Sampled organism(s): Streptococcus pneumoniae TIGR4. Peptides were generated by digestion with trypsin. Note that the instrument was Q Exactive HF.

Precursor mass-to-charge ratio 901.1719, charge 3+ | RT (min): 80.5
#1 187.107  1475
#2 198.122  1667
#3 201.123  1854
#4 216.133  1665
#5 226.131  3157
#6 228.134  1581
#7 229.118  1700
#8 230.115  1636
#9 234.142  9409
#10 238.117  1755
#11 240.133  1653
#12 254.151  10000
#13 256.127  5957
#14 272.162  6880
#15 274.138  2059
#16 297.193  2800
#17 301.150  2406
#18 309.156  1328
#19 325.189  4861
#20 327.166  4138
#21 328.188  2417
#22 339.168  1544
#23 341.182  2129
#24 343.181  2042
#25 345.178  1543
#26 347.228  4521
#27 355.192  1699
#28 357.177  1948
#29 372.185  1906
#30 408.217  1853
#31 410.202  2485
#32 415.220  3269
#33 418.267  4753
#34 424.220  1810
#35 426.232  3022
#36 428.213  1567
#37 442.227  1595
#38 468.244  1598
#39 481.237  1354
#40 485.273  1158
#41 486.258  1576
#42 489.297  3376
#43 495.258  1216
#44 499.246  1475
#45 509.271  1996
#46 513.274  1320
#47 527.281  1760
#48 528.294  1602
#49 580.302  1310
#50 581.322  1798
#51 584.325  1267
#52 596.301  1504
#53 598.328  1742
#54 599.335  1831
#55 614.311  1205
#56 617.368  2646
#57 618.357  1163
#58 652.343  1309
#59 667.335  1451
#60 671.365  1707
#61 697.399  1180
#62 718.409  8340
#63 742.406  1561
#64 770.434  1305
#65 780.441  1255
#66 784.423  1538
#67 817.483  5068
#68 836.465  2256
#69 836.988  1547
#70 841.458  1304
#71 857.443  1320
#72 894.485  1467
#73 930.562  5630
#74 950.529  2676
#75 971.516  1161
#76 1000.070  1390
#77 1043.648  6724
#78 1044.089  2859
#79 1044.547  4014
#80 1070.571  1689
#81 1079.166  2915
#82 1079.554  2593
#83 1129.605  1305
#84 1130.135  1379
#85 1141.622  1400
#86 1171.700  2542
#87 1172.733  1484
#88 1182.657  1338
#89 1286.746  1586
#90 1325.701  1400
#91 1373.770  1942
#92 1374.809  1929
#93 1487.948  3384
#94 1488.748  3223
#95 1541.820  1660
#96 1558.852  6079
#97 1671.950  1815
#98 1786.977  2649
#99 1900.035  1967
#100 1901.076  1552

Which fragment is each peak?
mz,ion
187.107,int SV
201.123,y4-NH3++
216.133,y2-H2O
229.118,int LD
230.115,int TQ
234.142,y2
254.151,b3-H2O
256.127,int TAT-H2O
272.162,b3
274.138,int TAT
301.150,int TQA
325.189,b4-H2O
328.188,int VLD
345.178,int ATAT
347.228,y3
372.185,int TQAA
415.220,int SVLD
418.267,y4
426.232,b5-H2O
489.297,y5
527.281,b6-H2O
598.328,b7-H2O
617.368,y6
718.409,y7
784.423,b9-H2O
817.483,y8
930.562,y9
950.529,y18++
1000.070,y19++
1043.648,y10
1286.746,y12
1558.852,y15
1671.950,y16
1786.977,y17

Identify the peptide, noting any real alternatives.
VATATTASVLDIANSDKLLVTQAAISK (confidence 0.99)